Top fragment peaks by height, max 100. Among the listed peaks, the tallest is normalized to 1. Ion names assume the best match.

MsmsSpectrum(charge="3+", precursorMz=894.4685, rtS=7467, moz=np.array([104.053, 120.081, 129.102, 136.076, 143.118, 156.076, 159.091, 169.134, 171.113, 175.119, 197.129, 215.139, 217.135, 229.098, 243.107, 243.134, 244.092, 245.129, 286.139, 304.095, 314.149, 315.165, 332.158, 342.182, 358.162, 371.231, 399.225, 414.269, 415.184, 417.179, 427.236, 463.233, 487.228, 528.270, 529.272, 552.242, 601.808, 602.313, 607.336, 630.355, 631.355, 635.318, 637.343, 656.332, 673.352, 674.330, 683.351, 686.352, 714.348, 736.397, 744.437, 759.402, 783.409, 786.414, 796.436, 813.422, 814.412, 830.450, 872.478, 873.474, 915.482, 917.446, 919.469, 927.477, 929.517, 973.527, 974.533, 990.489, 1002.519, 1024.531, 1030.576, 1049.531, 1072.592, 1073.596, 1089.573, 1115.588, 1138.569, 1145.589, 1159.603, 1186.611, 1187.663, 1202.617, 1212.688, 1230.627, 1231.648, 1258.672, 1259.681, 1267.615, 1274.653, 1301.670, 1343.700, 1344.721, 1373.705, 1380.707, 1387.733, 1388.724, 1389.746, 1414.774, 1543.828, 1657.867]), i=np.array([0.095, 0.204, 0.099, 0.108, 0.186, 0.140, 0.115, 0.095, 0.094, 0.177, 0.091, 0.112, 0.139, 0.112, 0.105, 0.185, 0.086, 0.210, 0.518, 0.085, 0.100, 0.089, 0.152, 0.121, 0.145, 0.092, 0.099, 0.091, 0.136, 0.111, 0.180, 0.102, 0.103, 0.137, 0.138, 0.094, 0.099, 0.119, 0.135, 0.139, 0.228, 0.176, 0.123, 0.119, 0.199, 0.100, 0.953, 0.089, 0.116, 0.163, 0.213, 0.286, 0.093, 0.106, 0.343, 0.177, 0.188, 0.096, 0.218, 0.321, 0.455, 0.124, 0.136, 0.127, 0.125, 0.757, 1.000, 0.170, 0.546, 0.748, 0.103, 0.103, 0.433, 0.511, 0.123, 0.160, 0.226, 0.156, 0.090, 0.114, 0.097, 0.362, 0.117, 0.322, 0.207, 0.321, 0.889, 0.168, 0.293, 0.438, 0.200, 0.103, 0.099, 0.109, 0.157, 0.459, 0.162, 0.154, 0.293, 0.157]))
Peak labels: y1 156.08, y2 243.11, y4 487.23, y6 683.35, y6 2+ 342.18, y7 796.44, y8 927.48, y9 1024.53, y10 1138.57, y11 1267.62, y12 1380.71, b5 631.36, b6 744.44, b9 929.52, b10 1030.58, b11 1145.59, b12 1202.62, b12 2+ 601.81, b13 1301.67, b14 1414.77, b15 1543.83, b16 1657.87, b21-NH3 2+ 1089.57, int GVLE 399.23, imm M 104.05, imm F 120.08, b12 2+ isotope 602.31
First choice: LRDFVLGGATDGVLENPMLPVLMSH
Probability correct: 99%
Chemical formula: C119H193N31O35S2; Explained intensity: 29%; Backbone bonds with an ion: 16 of 24; Neutral mass: 2680.384 Da; Order not fixed by the main ion series: L1-V5, G7-A9, P20-V21, L22-M23
Further peaks fit a co-eluting peptide: GMDIVANVADEIVAMGGK (2+), giving b3 304.10, b4 417.18, y5 463.23, y10 990.49, y14 1373.71

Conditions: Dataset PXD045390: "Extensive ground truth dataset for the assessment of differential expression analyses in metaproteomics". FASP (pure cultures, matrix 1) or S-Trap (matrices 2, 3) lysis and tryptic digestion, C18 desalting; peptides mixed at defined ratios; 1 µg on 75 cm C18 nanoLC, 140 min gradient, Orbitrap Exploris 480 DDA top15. The digest was prepared with trypsin. Peptides were fragmented with HCD and the spectra were recorded on Orbitrap Exploris 480.